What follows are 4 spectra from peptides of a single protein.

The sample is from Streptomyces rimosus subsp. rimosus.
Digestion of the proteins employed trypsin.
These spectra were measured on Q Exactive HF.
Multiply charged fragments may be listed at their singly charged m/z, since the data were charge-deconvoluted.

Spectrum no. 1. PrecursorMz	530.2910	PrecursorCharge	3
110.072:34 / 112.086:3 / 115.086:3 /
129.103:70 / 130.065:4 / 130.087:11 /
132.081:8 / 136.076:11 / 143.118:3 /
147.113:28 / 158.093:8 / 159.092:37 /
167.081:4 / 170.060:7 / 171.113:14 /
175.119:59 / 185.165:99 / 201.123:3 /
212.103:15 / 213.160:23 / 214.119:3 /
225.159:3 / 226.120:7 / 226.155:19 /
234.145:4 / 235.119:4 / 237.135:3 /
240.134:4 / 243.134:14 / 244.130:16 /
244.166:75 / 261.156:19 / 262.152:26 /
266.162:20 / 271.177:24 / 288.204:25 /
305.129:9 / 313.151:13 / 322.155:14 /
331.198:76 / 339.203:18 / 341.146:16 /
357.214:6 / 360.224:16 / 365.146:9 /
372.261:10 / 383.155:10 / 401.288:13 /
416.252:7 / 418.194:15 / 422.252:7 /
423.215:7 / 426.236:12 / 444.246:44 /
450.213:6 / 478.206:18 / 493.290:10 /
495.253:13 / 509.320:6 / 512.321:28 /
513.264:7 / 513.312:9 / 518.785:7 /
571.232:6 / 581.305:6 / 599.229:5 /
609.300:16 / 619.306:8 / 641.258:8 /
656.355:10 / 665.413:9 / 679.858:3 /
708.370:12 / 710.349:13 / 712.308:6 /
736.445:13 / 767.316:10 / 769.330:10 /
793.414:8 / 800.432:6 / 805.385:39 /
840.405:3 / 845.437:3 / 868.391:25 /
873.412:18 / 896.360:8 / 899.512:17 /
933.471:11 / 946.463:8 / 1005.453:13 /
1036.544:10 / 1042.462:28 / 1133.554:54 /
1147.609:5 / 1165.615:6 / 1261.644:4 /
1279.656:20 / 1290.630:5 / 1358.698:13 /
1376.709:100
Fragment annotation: y1 = 147.113 | y2 = 244.166 | y3 = 372.261 | y4 = 509.320 | y6 = 665.413 | y7 = 736.445 | y8 = 899.512 | y9 2+ = 518.785 | y10 = 1165.615 | y11 = 1279.656 | y12 = 1376.709 | b2 = 213.160 | y1-H2O = 129.103 | y1-NH3 = 130.087 | y2-H2O = 226.155 | y10-H2O = 1147.609 | y11-H2O = 1261.644 | y12-H2O = 1358.698 | y12-H2O 2+ = 679.858 | a2 = 185.165 | internal-PNE = 341.146 | internal-GVHK = 422.252 | internal-PNEH = 478.206 | internal-PNEHYA = 712.308 | Imm-H = 110.072 | Imm-Y = 136.076
Leading candidate: LVPNEHYAGVHKPK (prob. 0.99)

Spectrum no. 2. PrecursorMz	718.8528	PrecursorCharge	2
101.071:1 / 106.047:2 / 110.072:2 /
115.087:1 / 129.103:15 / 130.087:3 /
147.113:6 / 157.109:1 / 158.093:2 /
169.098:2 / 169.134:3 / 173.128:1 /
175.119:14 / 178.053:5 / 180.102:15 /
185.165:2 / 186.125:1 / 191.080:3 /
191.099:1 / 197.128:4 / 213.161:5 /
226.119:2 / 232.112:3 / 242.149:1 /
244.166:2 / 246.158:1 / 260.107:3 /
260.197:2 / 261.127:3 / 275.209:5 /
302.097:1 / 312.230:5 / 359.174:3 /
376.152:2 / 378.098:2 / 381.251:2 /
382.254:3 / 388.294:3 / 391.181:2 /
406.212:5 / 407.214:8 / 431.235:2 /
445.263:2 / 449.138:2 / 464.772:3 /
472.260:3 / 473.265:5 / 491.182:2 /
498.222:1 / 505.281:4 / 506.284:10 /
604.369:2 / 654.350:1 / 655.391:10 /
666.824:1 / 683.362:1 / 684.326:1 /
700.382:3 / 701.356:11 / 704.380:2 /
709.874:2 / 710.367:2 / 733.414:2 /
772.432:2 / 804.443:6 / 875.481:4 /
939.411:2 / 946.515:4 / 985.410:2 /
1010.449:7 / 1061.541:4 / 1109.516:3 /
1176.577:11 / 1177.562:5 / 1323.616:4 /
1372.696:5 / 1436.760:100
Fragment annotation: y1 = 147.113 | y2 = 275.209 | y3 = 388.294 | y5 = 604.369 | y6 = 733.414 | y7 = 804.443 | y8 = 875.481 | y9 = 946.515 | y10 = 1061.541 | y11 = 1176.577 | y12 = 1323.616 | b2 = 261.127 | b3 = 376.152 | b4 = 491.182 | y1-H2O = 129.103 | y1-NH3 = 130.087 | b2-CH4SO = 197.128 | b5-CH4SO = 498.222 | b10-CH4SO = 985.410
Leading candidate: LM(+15.99)DDAAAETDIKK (prob. 0.99)

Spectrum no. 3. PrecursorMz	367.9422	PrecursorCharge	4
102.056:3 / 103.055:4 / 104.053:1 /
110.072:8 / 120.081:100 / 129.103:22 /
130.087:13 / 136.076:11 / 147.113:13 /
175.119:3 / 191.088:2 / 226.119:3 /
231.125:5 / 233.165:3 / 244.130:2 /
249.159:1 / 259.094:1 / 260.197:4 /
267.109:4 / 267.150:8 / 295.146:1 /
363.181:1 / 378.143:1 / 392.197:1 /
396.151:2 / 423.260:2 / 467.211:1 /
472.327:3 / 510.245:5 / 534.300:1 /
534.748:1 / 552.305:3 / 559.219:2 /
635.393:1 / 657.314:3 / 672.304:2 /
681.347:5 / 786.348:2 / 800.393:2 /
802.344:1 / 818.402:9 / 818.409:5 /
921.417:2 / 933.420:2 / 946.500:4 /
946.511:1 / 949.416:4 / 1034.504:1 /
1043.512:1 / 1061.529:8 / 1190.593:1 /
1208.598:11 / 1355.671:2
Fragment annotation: y1 = 147.113 | y2 = 260.197 | y3 = 423.260 | y4 = 552.305 | y5 = 681.347 | y6 = 818.402 | y7 = 946.500 | y8 = 1061.529 | y9 = 1208.598 | y10 = 1355.671 | y1-H2O = 129.103 | y1-NH3 = 130.087 | y6-H2O = 800.393 | y8-H2O = 1043.512 | y9-H2O = 1190.593 | a2 = 233.165 | internal-DK = 244.130 | internal-EE = 259.094 | internal-HE = 267.109 | internal-FF-CO = 267.150 | internal-FF = 295.146 | internal-HEE-H2O = 378.143 | internal-HEE = 396.151 | internal-HEEY = 559.219 | Imm-E = 102.056 | Imm-H = 110.072 | Imm-F = 120.081 | Imm-Y = 136.076
Leading candidate: LFFDKHEEYLK (prob. 0.99)

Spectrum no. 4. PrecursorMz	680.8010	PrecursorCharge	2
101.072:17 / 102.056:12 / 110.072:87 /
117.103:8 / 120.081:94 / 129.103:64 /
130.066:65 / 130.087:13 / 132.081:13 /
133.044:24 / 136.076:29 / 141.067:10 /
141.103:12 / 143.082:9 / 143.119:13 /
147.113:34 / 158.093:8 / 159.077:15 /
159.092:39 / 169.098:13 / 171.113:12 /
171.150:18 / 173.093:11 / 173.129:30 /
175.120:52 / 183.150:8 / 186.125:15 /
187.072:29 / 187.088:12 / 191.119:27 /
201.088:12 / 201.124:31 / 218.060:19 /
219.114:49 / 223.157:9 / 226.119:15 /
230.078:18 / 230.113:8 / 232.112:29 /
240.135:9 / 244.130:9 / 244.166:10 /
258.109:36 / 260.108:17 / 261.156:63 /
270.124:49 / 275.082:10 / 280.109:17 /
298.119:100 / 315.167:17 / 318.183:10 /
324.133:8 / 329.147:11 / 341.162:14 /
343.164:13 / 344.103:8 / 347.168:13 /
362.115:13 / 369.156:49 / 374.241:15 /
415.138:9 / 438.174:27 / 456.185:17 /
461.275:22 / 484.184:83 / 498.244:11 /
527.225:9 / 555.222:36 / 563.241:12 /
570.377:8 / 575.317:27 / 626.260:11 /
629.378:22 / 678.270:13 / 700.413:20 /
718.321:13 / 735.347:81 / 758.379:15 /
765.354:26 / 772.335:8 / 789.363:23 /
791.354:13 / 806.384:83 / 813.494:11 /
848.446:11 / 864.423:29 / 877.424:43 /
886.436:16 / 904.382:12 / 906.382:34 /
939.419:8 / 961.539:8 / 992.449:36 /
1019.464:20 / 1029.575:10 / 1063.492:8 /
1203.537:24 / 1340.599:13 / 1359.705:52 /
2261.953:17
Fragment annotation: y1 = 147.113 | y2 = 261.156 | y3 = 374.241 | y4 = 461.275 | y5 = 575.317 | y6 = 735.347 | y7 = 806.384 | y8 = 877.424 | y9 = 992.449 | y10 = 1063.492 | b2 = 298.119 | b3 = 369.156 | b4 = 484.184 | b5 = 555.222 | b6 = 626.260 | y1-H2O = 129.103 | y1-NH3 = 130.087 | y2-NH3 = 244.130 | y6-NH3 = 718.321 | y7-NH3 = 789.363 | b2-H2O = 280.109 | a2 = 270.124 | a3 = 341.162 | a5 = 527.225 | internal-ADA = 258.109 | internal-NSI = 315.167 | internal-ADAA = 329.147 | internal-C(+57.02)NS-H2O = 344.103 | internal-C(+57.02)NS = 362.115 | Imm-Q = 101.072 | Imm-C(cam) = 133.044 | Imm-W = 159.092
Leading candidate: (-17.03)-QWADAAC(+57.02)NSINK (prob. 0.99)

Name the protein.
Oligopeptide-binding protein OppA (oppA2, A0ABY3YZP0).

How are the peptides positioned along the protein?
LFFDKHEEYLK (194-204), LVPNEHYAGVHKPK (225-238), QWADAACNSINK (395-406), LMDDAAAETDIKK (476-488).

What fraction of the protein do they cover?
A total of 50 of 542 residues (9%).